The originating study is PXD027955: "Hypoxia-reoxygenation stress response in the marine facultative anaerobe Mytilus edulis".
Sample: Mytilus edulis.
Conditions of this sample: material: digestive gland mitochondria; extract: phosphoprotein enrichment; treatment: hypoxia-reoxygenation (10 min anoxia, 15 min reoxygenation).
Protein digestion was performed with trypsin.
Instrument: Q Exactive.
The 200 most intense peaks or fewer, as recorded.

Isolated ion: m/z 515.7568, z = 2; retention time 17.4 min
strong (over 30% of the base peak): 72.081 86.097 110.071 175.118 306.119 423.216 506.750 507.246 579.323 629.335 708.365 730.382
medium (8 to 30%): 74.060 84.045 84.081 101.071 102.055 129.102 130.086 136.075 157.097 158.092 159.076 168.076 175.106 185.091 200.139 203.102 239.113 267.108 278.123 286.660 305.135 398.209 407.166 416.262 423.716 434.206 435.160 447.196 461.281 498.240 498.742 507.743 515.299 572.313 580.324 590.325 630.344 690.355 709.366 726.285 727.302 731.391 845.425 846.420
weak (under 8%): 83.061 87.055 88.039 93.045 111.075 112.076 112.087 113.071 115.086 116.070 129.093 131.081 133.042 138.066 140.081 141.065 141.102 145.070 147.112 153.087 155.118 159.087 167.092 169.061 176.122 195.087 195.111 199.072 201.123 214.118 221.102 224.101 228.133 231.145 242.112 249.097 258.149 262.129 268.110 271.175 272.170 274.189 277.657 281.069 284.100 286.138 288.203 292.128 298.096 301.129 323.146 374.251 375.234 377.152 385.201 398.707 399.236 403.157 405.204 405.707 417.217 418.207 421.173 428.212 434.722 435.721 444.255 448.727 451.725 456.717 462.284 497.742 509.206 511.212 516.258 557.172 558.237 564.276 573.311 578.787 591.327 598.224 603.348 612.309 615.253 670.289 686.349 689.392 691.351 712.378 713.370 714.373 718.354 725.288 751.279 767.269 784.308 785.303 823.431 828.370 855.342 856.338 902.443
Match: QGHEYQIR, 0.99
Modified residues: none
Error: -0.1 ppm
Share of listed intensity explained: 51%
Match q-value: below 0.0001
Source protein: GPR158/179 extracellular domain-containing protein (MEDL_55765, A0A8S3UBG0)
Taxon: Mytilus edulis
Observed mass: 1029.499 Da
Residues the ladder does not order: none
Fragment assignments: 175.12 = y1; 288.20 = y2; 416.26 = y3; 579.32 = y4; 708.37 = y5; 845.43 = y6; 423.22 = y6^2; 902.44 = y7; 451.73 = y7^2; 323.15 = b3; 615.25 = b5; 271.18 = y2-NH3; 399.24 = y3-NH3; 690.36 = y5-H2O; 168.08 = b2-H2O; 169.06 = b2-NH3; 305.14 = b3-H2O; 306.12 = b3-NH3; 435.16 = b4-NH3; 598.22 = b5-NH3; 726.29 = b6-NH3; 101.07 = a1; 158.09 = a2; 506.75 = prec-H2O^2; 507.25 = prec-NH3^2; 167.09 = internal GH-CO; 195.09 = internal GH; 239.11 = internal HE-CO; 249.10 = internal HE-H2O; 267.11 = internal HE; 292.13 = internal YQ; 403.16 = internal EYQ-H2O; 421.17 = internal EYQ; 84.05 = imm(E-H2O); 86.10 = imm(L/I); 102.06 = imm(E); 110.07 = imm(H); 112.09 = imm(R-NH3); 136.08 = imm(Y); 111.08 = imm(H) iso1; 176.12 = y1 iso1; 268.11 = internal HE iso1; 423.72 = y6^2 iso1; 507.74 = prec-NH3^2 iso1; 580.32 = y4 iso1; 709.37 = y5 iso1